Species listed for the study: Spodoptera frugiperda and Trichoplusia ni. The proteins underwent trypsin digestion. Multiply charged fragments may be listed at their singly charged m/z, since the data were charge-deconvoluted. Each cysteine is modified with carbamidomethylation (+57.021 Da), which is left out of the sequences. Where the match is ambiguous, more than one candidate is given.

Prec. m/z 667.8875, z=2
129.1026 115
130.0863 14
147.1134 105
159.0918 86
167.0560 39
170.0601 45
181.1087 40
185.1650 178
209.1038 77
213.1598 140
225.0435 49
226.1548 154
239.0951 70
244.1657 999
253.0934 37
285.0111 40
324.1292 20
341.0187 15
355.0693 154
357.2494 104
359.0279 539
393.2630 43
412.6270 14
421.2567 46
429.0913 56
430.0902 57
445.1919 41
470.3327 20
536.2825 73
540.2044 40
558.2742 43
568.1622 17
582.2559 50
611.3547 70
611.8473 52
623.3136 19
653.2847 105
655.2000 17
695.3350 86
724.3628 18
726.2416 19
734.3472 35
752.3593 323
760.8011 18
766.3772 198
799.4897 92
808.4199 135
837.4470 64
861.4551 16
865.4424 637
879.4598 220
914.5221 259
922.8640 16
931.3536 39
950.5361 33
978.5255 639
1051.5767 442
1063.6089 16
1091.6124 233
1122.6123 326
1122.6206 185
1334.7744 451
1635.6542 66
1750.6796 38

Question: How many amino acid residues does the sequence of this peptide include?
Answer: The peptide is 12 residues long.

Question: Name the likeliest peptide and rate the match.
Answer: IVAHDSEILLPK
Conf.: secure
Close rivals: none

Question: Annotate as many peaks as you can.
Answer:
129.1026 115 y1-H2O+
130.0863 14 y1-NH3+
147.1134 105 y1+
159.0918 86 unassigned
167.0560 39 unassigned
170.0601 45 unassigned
181.1087 40 int AH-CO
185.1650 178 a2+
209.1038 77 int AH
213.1598 140 b2+
225.0435 49 unassigned
226.1548 154 y2-H2O+
239.0951 70 unassigned
244.1657 999 y2+
253.0934 37 int HD
285.0111 40 unassigned
324.1292 20 int AHD
341.0187 15 unassigned
355.0693 154 unassigned
357.2494 104 y3+
359.0279 539 unassigned
393.2630 43 a4+
412.6270 14 unassigned
421.2567 46 b4+
429.0913 56 unassigned
430.0902 57 unassigned
445.1919 41 int DSEI
470.3327 20 y4+
536.2825 73 b5+
540.2044 40 unassigned
558.2742 43 unassigned
568.1622 17 unassigned
582.2559 50 unassigned
611.3547 70 y11++
611.8473 52 unassigned
623.3136 19 b6+
653.2847 105 unassigned
655.2000 17 unassigned
695.3350 86 unassigned
724.3628 18 a7+
726.2416 19 unassigned
734.3472 35 b7-H2O+
752.3593 323 b7+
760.8011 18 unassigned
766.3772 198 unassigned
799.4897 92 y7+
808.4199 135 unassigned
837.4470 64 a8+
861.4551 16 unassigned
865.4424 637 b8+
879.4598 220 unassigned
914.5221 259 y8+
922.8640 16 unassigned
931.3536 39 unassigned
950.5361 33 a9+
978.5255 639 b9+
1051.5767 442 y9+
1063.6089 16 a10+
1091.6124 233 b10+
1122.6123 326 y10+
1122.6206 185 unassigned
1334.7744 451 precursor+
1635.6542 66 unassigned
1750.6796 38 unassigned